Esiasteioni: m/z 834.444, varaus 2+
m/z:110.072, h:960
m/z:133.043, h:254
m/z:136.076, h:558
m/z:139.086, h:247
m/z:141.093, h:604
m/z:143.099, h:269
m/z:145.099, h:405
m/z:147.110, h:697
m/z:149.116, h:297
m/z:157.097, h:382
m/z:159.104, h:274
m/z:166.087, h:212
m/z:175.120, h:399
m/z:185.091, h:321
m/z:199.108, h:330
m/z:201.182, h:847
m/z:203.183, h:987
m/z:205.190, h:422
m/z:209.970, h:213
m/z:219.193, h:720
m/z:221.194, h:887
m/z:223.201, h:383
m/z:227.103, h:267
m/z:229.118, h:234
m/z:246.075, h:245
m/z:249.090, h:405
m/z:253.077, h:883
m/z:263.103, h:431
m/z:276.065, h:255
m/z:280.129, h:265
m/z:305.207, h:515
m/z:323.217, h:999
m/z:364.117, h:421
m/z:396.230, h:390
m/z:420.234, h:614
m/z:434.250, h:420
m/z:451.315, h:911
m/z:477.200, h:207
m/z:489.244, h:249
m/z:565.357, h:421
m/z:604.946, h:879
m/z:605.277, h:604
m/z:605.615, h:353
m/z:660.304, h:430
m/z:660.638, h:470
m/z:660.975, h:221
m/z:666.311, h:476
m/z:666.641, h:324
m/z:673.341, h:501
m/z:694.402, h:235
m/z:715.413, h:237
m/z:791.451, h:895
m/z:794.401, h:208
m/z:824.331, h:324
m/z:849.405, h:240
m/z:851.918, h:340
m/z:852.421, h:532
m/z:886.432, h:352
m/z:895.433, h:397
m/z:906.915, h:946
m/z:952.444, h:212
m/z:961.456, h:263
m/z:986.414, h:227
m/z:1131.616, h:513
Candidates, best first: no reliable match
Observed mass: 1666.873 Da

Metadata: The specimen is from Penaeus vannamei. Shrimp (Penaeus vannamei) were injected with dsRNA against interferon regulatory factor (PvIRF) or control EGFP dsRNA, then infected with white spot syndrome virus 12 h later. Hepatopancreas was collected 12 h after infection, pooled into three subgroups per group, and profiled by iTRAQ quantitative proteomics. Conditions of this sample: material: hepatopancreas; treatment: white spot syndrome virus infection; time: 12 h post infection. Enzyme used for proteolysis: trypsin. Instrument used: Q Exactive HF.